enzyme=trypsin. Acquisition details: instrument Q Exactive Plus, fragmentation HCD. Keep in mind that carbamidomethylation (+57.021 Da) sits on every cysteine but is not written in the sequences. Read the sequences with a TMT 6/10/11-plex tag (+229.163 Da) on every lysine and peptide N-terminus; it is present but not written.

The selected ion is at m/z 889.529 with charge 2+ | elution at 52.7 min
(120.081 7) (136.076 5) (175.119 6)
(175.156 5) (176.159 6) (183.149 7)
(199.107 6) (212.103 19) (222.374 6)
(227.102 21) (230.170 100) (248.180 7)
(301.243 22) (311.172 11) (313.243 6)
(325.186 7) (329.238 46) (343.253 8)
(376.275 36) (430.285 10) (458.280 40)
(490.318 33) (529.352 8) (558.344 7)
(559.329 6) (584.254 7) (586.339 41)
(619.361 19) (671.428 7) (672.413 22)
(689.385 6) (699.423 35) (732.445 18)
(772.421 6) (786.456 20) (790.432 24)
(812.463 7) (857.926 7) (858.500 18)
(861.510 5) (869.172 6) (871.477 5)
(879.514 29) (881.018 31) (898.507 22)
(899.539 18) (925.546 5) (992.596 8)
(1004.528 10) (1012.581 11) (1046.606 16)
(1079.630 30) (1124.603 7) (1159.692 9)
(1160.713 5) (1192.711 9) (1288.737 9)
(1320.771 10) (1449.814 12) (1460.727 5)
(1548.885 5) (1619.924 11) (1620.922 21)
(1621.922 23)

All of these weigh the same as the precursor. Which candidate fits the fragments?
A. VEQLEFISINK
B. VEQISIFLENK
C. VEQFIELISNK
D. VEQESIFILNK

B: VEQISIFLENK. Series b and y, matched ions: 11 for A, 19 for B, 9 for C and 9 for D.

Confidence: 99%
Explained peaks:
ion	m/z
imm(F)	120.081
intact tag	230.170
a1	301.243
b1	329.238
y1	376.275
a2	430.285
b2	458.280
y2	490.318
a3	558.344
b3	586.339
y3	619.361
a4	671.428
b4	699.423
y4	732.445
b5	786.456
y5-H2O	861.510
y5	879.514
precursor-NH3^2+	881.018
b6	899.539
y6	992.596
b7	1046.606
y7	1079.630
b8	1159.692
y8	1192.711
b9	1288.737
y9	1320.771
y10	1449.814